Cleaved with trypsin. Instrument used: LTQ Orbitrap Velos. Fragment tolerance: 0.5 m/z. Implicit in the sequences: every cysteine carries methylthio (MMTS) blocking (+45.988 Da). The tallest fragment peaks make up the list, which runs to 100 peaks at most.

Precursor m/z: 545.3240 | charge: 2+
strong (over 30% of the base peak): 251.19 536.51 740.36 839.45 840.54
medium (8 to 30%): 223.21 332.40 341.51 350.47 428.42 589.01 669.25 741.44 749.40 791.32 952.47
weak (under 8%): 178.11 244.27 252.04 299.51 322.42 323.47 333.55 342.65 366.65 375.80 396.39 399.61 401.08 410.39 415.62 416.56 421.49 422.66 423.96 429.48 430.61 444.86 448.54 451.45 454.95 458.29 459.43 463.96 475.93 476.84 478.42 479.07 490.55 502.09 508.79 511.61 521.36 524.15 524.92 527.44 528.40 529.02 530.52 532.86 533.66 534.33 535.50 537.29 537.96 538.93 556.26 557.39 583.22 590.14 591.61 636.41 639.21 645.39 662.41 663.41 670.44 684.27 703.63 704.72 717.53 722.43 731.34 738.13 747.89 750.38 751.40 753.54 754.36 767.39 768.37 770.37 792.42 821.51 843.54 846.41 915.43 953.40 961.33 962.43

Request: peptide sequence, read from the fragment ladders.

The precursor has m/z 545.3240 and charge 2+, which gives a neutral mass of 1088.633 Da.

y series from the C-terminal end, starting value H2O + H+ (19.018):
y2 244.27: +225.25 = a gap, perhaps K/Q + P
y4 428.42: +184.15 = a gap, perhaps A + L/I, or P + S
y5 556.26: +127.84 = K/Q
y6 669.25: +112.99 = L/I
y7 740.36: +71.11 = A
y8 839.45: +99.09 = V
y9 952.47: +113.02 = L/I
Interval from the last y ion to the full peptide (MH+): 137.17 = H

b fragments, read from the N-terminus, starting with one proton (1.007):
b2 251.19: +250.18 = a gap, perhaps C(+45.99) + T, or H + L/I, or S + Y
b3 350.47: +99.28 = V
b5 534.33: +183.86 = a gap, perhaps A + L/I, or P + S
b6 662.41: +128.08 = K/Q
b7 749.40: +86.99 = S
b8 846.41: +97.01 = P
MH+ less water exceeds the last b ion by 225.22, corresponding to a gap, perhaps K/Q + P

Partial sequence: HLVAL(K/Q)SP<gap 225.25>. I and L are not distinguished.

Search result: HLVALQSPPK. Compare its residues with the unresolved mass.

PK accounts for the 225.25 gap (calc. 225.148).
Peptide mass: 1088.634 Da (calculated).

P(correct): 99%
Annotated peaks:
- 244.27: y2
- 428.42: y4
- 556.26: y5
- 669.25: y6
- 740.36: y7
- 839.45: y8
- 952.47: y9
- 251.19: b2
- 350.47: b3
- 534.33: b5
- 662.41: b6
- 749.40: b7
- 846.41: b8
- 722.43: y7-H2O
- 645.39: b6-NH3
- 731.34: b7-H2O
- 223.21: a2
- 536.51: parent-H2O(2+)
- 429.48: y4 13C
- 663.41: b6 13C
- 670.44: y6 13C
- 741.44: y7 13C
- 750.38: b7 13C
- 840.54: y8 13C
- 953.40: y9 13C